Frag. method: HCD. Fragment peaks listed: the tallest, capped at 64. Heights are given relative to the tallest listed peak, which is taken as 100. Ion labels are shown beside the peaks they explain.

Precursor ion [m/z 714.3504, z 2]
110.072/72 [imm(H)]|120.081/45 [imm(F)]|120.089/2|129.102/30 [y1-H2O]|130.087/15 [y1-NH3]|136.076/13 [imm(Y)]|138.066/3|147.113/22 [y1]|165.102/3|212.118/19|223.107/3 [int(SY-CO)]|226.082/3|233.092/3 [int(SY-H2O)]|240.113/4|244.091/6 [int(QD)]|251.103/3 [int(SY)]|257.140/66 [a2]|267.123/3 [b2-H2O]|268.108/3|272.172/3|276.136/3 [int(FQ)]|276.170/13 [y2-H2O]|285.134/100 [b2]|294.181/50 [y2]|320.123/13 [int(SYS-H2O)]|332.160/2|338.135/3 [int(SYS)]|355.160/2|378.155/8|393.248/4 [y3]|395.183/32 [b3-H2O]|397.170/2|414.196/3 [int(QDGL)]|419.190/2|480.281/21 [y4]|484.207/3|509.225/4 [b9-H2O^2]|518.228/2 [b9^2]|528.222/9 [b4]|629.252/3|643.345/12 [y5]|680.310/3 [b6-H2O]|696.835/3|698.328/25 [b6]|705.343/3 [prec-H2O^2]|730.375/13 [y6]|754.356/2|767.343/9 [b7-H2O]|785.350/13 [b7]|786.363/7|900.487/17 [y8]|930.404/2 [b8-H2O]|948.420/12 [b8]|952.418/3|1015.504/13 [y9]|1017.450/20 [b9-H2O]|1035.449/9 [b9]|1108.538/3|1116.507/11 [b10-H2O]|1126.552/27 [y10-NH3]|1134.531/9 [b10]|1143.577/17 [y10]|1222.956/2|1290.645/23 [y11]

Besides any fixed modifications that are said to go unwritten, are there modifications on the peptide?
Modifications to report: none.

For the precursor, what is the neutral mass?
In daltons, 1426.686, from (m/z − 1.00728) × 2.

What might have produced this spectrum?
HFQDGLSYSVFK, probability 99%

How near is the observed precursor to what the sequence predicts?
Theory gives m/z 714.3513; the error is then -1.3 ppm.

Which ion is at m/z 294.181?
The ion at m/z 294.181 is y2, corresponding to the last 2 residues (FK), charge 1+.